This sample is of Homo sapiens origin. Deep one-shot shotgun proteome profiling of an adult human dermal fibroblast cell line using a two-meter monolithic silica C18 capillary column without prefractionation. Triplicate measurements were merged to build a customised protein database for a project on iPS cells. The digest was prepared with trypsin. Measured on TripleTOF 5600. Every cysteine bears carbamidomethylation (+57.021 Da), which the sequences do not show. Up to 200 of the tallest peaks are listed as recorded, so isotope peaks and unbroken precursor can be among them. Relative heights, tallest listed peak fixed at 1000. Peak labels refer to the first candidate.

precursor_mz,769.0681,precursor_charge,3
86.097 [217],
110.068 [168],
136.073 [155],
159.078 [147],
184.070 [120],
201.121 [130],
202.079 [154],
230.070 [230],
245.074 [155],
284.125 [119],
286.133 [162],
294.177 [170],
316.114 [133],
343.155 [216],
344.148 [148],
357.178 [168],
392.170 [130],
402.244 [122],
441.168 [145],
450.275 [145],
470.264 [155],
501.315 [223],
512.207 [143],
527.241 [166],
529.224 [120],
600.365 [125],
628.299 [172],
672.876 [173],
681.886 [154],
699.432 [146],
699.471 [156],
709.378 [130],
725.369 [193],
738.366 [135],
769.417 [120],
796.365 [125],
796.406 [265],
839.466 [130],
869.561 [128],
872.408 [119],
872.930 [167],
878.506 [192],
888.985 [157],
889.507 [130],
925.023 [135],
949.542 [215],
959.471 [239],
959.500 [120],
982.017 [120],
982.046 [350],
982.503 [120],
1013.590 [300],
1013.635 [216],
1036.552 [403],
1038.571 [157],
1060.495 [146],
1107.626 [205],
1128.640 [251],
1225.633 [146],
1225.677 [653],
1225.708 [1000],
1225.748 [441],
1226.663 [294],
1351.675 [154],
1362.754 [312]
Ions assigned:
402.24 → y3 +LNR
501.32 → y4 +V
869.56 → y8
1128.64 → y11 +DGS
1225.68 → y12 +P
1362.75 → y13 +H
681.89 → y13++
839.47 → y16++ +ALM
888.99 → y17++ +V
982.02 → y19++ +DA
1038.57 → y20++ +L
343.16 → b3 +NDL
529.22 → b5 +DA
628.30 → b6 +V
672.88 → y13-H2O++
441.17 → b4-NH3
512.21 → b5-NH3
202.08 → a2
344.15 → int(DLD)
357.18 → int(DAVA)
86.10 → immonium L/I
Top candidate: NDLDAVALMHPDGSAVVVVLNR
Certainty: highly likely
Formula: C99H165N29O32S; Calculated monoisotopic mass: 2304.1896 Da; Intensity explained: 32%; Cleavages seen: 10 of 21; From protein: Lysosomal acid glucosylceramidase (GBA1, P04062); Organism: Homo sapiens; Neutral mass: 2304.182 Da